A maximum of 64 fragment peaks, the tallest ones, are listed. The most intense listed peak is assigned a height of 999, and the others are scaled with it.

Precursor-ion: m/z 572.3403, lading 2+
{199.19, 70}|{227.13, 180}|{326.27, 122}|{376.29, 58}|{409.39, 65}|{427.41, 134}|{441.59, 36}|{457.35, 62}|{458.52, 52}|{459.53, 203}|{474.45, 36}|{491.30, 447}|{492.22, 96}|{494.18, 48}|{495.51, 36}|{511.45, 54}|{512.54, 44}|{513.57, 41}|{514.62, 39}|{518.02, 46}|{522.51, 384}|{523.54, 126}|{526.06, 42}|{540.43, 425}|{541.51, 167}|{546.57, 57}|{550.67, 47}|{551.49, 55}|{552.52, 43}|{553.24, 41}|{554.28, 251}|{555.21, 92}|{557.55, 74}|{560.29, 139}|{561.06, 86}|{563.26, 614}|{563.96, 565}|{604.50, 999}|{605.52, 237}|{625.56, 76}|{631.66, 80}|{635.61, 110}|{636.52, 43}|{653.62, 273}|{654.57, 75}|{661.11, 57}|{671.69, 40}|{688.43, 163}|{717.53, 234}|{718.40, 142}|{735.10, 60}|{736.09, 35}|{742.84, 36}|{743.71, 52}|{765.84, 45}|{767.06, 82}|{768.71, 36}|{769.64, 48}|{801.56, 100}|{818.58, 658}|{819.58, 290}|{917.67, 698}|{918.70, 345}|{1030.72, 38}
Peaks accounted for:
376.29 y3 +NSR
491.30 y4 +D
604.50 y5 +L
717.53 y6 +I
818.58 y7 +T
917.67 y8 +V
459.53 y8++
1030.72 y9 +L
326.27 b3 +ILV
427.41 b4 +T
540.43 b5 +I
653.62 b6 +L
768.71 b7 +D
801.56 y7-NH3
409.39 b4-H2O
522.51 b5-H2O
635.61 b6-H2O
625.56 a6
563.26 prec-H2O++
492.22 y4 13C
523.54 b5-H2O 13C
541.51 b5 13C
605.52 y5 13C
636.52 b6-H2O 13C
654.57 b6 13C
718.40 y6 13C
819.58 y7 13C
918.70 y8 13C
Peptide call: ILVTILDNSR, probability 99%
PTMs: none
Explained intensity: 71%
Bond coverage: 7 of 9
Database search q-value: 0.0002
Measured neutral mass: 1142.666 Da
Order not shown by the fragments: N8-R10

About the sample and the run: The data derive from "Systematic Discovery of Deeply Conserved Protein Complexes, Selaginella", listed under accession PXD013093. Species of origin: Selaginella moellendorffii. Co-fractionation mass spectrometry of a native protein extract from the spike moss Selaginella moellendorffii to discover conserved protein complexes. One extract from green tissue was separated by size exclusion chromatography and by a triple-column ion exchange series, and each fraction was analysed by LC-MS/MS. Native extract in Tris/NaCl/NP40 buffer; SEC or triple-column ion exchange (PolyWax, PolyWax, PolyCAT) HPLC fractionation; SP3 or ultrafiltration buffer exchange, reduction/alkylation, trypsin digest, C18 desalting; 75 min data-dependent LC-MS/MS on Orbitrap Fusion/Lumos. Experimental condition: run type: fraction series; material: green tissue; extract: native protein extract, size exclusion chromatography; fraction: SEC fraction 06. The digesting enzyme was trypsin. Acquisition was done on Orbitrap Fusion Lumos. MS2 resolution: low (0.5 m/z tolerance).